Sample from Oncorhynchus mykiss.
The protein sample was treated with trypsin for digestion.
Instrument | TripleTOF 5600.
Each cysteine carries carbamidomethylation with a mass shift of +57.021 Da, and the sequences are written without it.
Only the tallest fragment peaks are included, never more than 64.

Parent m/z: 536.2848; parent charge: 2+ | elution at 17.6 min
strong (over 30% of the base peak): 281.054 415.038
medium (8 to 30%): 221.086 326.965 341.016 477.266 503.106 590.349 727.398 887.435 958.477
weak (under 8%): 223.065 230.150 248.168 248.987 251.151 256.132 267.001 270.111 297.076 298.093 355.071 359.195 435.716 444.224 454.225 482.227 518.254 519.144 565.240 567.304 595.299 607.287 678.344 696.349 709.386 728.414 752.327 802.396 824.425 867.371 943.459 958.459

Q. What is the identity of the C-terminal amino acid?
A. It is lysine (K).

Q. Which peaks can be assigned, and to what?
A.
ion	m/z
y2-H2O	230.15
y3-NH3	359.20
y7-NH3++	435.72
y7++	444.22
b8-H2O++	454.23
y4	477.27
b4	482.23
a5	567.30
y5	590.35
b5	595.30
b6-H2O	678.34
b6	696.35
y6-H2O	709.39
y6	727.40
y7	887.44
y8	958.48

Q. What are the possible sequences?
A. IACHLTQTK, probability 99%

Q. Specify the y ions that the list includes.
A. y4, y5, y6, y7 and y8.

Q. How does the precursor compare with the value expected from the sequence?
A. Expected m/z 536.2844; deviation +0.7 ppm.

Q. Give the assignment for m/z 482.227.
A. m/z 482.227 is identified as b4, representing the first 4 residues (IACH), charge 1+.